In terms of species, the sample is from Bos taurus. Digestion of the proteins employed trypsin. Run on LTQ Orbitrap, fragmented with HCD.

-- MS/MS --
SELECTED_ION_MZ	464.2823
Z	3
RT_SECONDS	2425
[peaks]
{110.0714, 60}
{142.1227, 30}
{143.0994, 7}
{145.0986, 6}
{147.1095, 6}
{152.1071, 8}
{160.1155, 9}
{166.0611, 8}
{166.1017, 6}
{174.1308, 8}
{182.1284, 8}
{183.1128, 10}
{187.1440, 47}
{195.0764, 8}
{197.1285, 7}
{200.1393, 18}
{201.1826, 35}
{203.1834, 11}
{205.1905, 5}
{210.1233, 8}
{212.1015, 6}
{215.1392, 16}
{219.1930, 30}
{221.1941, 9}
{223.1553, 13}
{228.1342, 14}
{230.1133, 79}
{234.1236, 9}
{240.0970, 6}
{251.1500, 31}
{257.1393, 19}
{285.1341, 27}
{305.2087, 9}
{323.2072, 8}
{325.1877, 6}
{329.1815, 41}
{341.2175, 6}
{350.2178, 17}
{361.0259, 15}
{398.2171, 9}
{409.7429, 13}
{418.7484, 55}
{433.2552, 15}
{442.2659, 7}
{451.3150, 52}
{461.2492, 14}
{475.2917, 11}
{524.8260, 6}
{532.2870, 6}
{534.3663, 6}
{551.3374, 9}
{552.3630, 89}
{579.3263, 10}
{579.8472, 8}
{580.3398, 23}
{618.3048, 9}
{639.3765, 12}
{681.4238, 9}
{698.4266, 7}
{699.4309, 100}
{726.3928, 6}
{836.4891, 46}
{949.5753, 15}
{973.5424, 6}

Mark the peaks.
* 451.32 = y1 +K[iTRAQ8plex]
* 552.36 = y2 +T
* 699.43 = y3 +F
* 350.22 = y3++
* 836.49 = y4 +H
* 418.75 = y4++
* 949.58 = y5 +L
* 475.29 = y5++
* 524.83 = y6++ +V
* 639.38 = y8++ +TQ
* 215.14 = b2 +IT
* 442.27 = b4 +QV
* 681.42 = y3-H2O
* 341.22 = y3-H2O++
* 409.74 = y4-H2O++
* 579.85 = y7-H2O++
* 580.34 = y7-NH3++
* 197.13 = b2-H2O
* 325.19 = b3-H2O
* 187.14 = a2
* 200.14 = int. QV-CO
* 212.10 = int. TQ-H2O
* 223.16 = int. LH-CO
* 228.13 = int. QV
* 230.11 = int. TQ
* 251.15 = int. LH
* 257.14 = int. HF-CO
* 285.13 = int. HF
* 329.18 = int. TQV
* 398.22 = int. LHF
* 110.07 = immonium H
* 305.21 = intact tag

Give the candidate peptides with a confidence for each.
ITQVLHFTK[iTRAQ8plex]
Reliability: 99%

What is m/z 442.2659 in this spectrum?
m/z 442.2659 is labelled b4, which refers to the first 4 residues (ITQV), charge 1+.

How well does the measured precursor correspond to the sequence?
Calculated m/z 464.2835 implies an error of -2.6 ppm.

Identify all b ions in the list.
b2 and b4.